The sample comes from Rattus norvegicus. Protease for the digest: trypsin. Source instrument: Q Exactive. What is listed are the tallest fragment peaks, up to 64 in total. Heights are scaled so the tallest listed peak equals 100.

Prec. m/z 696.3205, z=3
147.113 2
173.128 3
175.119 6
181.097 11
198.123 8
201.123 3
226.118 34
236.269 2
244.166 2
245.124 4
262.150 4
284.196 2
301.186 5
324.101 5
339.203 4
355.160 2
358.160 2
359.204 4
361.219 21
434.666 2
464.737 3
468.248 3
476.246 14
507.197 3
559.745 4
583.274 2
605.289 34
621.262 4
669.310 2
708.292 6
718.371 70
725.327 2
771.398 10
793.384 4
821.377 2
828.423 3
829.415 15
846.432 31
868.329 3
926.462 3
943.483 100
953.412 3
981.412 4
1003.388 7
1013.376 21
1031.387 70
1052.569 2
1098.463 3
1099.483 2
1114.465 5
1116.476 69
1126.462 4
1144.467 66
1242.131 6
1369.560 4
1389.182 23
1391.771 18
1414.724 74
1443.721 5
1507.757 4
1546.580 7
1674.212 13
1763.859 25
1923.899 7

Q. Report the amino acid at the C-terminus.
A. R, arginine.

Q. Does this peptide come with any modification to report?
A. Yes, it bears carbamidomethylation on C2.

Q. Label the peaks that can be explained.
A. {"y1 +R": 175.119, "y2 +S": 262.150, "y3 +V": 361.219, "y4 +D": 476.246, "y5 +E": 605.289, "y6 +L": 718.371, "y7 +Q": 846.432, "y8 +P": 943.483, "y15": 1763.859, "y16 +C[+57.0215]": 1923.899, "b2 +YC[+57.0215]": 324.101, "b8": 1031.387, "b9 +I": 1144.467, "b10 2+ +P": 621.262, "y2-NH3": 245.124, "y7-H2O": 828.423, "y8-NH3": 926.462, "b8-H2O": 1013.376, "b8-H2O 2+": 507.197, "b9-H2O": 1126.462, "a8": 1003.388, "a9": 1116.476, "int. SI-CO": 173.128, "int. PQ-CO": 198.123, "int. SI": 201.123, "int. PQ": 226.118, "int. IPQ": 339.203, "int. LED": 358.160, "int. PQLE": 468.248, "int. PQLED": 583.274}

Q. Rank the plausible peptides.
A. YC[+57.0215]GYREDSIPQLEDVSR 99%

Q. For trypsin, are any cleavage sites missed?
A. 1, C-terminal to R5.

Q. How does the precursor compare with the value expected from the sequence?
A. theoretical_mz=696.3215; error=-1.4 ppm.